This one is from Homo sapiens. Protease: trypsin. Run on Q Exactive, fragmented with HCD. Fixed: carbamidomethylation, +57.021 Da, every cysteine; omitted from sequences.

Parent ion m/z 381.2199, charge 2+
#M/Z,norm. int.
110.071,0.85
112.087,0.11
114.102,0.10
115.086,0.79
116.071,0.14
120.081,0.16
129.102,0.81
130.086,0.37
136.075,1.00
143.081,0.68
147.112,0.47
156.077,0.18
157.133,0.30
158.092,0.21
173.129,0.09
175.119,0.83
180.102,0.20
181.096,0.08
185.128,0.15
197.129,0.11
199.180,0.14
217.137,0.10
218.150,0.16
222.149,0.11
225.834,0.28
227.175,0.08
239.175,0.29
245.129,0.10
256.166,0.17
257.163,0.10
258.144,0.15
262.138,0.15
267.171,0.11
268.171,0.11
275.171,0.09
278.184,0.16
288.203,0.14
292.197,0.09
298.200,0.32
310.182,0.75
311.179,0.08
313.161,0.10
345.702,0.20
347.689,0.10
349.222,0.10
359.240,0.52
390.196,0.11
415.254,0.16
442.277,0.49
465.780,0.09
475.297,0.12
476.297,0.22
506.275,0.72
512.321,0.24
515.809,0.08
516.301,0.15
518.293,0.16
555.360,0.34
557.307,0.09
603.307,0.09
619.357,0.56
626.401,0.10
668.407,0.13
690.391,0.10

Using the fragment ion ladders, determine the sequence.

Neutral mass 760.425 Da (precursor m/z 381.2199, 2+).

y ions: C-terminus first, starting mass water plus a proton (19.018):
y1 175.119: +156.101 = R
y2 288.203: +113.084 = L/I
y3 359.240: +71.037 = A
y4 506.275: +147.035 = M(+15.99)
y5 619.357: +113.082 = L/I
y6 690.391: +71.034 = A
Last y ion to whole peptide (MH+): 71.04 = A

b ladder (N-terminus first), start = proton (1.007):
b2 143.081: +142.074 = tentatively A + A
b3 256.166: +113.085 = L/I

The matching peptide is AALM(+15.99)ALR; 760.427 Da is its calculated mass. These steps cannot tell L from I.

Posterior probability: 99%
Matched peaks: y1 = 175.119; a2 = 115.086; y5²⁺ = 310.182; y4 = 506.275; b2 = 143.081; y5 = 619.357; y3 = 359.240; y4-CH4SO = 442.277; y5-CH4SO = 555.360; y1-NH3 = 158.092; y6²⁺ = 345.702; b3 = 256.166; y5-CH4SO²⁺ = 278.184; y2 = 288.203; imm. R-NH3 = 112.087; y6-CH4SO = 626.401; y6 = 690.391; p-CH4SO²⁺ = 349.222; y4-NH3²⁺ = 245.129